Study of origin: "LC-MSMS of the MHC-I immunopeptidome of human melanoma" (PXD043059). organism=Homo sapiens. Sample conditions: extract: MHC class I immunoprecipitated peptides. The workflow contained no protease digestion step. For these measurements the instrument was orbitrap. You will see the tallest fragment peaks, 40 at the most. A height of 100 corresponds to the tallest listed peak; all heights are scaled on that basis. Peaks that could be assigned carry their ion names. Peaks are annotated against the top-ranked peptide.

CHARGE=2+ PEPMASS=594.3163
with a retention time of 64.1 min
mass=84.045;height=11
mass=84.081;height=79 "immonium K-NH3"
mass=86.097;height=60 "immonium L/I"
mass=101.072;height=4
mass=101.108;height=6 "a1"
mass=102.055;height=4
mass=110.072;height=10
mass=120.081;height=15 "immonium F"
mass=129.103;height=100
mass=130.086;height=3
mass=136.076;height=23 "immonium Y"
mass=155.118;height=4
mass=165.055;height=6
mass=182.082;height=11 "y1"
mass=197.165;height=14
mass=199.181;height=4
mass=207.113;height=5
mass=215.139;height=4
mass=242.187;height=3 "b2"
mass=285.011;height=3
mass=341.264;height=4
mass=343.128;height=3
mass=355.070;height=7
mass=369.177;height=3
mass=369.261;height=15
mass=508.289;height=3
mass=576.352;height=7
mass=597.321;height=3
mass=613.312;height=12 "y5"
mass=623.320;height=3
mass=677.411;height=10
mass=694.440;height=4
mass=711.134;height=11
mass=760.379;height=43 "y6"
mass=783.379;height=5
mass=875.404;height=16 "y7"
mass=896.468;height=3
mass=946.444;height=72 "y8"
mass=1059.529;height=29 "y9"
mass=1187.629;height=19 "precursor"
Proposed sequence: KIADFGFARY (high, 99%)
Modified residues: none | Elemental formula: C57H82N14O14 | Share of listed intensity explained: 60% | Cleavages seen: 6 of 9 | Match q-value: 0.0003 | Stretches of unproven order: G6-R9